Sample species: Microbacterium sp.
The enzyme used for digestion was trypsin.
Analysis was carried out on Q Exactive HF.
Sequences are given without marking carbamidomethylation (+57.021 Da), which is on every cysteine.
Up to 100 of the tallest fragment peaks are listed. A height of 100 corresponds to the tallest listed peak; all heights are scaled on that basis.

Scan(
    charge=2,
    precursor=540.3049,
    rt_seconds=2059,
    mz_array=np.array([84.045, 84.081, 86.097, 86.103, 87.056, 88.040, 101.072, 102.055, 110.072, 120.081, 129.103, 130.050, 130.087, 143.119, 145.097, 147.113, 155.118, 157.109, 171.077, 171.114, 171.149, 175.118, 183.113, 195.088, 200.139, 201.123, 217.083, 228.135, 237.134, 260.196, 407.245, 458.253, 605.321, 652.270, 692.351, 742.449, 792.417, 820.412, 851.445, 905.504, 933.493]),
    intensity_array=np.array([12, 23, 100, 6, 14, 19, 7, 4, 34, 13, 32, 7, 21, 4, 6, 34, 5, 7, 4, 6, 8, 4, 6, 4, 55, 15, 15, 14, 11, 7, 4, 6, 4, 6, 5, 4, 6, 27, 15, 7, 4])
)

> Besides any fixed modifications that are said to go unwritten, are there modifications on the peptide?
No modification to report.

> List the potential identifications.
RPGFFSQIK (confidence 0.98)

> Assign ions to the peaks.
y1 at 147.11, y2 at 260.20, b4 at 458.25, b5 at 605.32, b6 at 692.35, b7 at 820.41, b8 at 933.49, y1-H2O at 129.10, y1-NH3 at 130.09, b2-NH3 at 237.13, a7 at 792.42, a8 at 905.50, imm. Q-NH3 at 84.05, imm. K-NH3 at 84.08, imm. L/I at 86.10, imm. Q at 101.07, imm. F at 120.08

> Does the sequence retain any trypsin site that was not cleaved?
Missed cleavages: none.